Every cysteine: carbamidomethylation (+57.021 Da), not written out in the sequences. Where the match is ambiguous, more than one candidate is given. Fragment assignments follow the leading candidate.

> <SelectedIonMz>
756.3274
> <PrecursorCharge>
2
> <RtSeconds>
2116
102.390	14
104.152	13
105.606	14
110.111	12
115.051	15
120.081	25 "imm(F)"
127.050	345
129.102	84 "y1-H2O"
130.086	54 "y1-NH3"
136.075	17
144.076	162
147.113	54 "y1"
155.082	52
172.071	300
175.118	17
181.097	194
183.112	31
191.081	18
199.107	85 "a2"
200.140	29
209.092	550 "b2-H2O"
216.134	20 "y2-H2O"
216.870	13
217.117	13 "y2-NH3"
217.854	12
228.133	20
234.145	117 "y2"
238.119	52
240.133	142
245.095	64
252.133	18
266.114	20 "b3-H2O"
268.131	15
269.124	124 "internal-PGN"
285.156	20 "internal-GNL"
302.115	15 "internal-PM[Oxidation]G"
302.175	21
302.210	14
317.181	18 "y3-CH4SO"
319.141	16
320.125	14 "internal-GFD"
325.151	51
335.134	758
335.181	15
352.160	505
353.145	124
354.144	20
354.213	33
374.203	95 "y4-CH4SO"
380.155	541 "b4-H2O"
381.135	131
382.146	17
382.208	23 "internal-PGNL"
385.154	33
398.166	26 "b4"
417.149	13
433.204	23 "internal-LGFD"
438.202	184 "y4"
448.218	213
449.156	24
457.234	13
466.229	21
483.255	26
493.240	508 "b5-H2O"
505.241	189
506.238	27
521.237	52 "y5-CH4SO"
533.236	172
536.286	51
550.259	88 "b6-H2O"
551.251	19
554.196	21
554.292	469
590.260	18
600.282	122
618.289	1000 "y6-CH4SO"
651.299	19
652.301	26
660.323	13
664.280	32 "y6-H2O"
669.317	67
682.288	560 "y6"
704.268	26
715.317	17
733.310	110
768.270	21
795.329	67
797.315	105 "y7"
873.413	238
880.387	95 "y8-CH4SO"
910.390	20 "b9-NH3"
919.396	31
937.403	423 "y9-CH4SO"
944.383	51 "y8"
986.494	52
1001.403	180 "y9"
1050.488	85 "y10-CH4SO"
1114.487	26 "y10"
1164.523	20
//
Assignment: EPGNLGFDPM[Oxidation]GM[Oxidation]SK
P(correct): 0.99
Lower-ranked matches: nothing close
PTMs: oxidation on M10 and oxidation on M12 | Chemical formula: C63H98N16O23S2 | Matched intensity: 50% | Source protein: Uncharacterized protein (PTTT1_LOCUS46718, A0A8J9TLJ4) | Residues: 126-139 | Measured neutral mass: 1510.640 Da

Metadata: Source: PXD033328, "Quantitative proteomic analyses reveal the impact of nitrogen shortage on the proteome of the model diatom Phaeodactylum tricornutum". Organism(s): Phaeodactylum tricornutum. The study provides a reference proteome of the model diatom Phaeodactylum tricornutum under nitrogen shortage. Cells were grown for 7 days in triplicate flasks in nitrogen-rich (10N10P) or nitrate-free (00N10P) artificial seawater medium, and proteomes were compared by label-free quantitative proteomics. The sample: strain: Pt1 CCMP2561; material: cells; time: 7 days. Proteins were cut into peptides with trypsin. Acquired on Q Exactive HF with HCD.